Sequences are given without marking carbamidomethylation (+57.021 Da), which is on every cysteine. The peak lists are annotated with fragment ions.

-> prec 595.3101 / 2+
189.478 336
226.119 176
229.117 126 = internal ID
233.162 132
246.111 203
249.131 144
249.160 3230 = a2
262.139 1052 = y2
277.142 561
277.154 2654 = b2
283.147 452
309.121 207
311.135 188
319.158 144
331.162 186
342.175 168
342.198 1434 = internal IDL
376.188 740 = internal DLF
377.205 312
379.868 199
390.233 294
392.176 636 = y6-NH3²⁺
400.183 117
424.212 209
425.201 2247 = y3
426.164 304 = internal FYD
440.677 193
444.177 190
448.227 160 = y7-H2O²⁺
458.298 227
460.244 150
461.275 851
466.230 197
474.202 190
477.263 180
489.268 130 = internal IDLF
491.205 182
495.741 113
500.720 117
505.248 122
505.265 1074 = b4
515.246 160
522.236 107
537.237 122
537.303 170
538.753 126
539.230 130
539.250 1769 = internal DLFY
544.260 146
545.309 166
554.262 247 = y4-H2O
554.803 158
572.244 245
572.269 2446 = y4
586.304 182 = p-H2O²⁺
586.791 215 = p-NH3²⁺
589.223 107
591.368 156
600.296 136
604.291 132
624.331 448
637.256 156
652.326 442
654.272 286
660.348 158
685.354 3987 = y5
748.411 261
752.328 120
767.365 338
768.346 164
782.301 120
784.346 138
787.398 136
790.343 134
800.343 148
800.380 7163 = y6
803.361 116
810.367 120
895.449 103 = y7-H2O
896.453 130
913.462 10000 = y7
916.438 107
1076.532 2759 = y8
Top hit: LYIDLFYDK - 99%
Modified residues: none; Chemical formula: C59H84N10O16; Explained intensity: 78%; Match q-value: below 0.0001; Protein match: Proton-translocating NADH-quinone oxidoreductase, chain L (Amuc_1606, B2ULN9); Protein's organism: Akkermansia muciniphila; Observed mass: 1188.606 Da; Residues the ladder does not order: D8-K9

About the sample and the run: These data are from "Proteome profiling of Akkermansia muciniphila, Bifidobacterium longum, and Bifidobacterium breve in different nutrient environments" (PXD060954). Sample origin: Akkermansia muciniphila ATCC BAA-835. Conditions of this sample: strain: ATCC BAA-835; treatment: monoculture; medium: BHI base medium; material: cell pellet; time: 24 h. Digest: trypsin. Run on timsTOF Pro.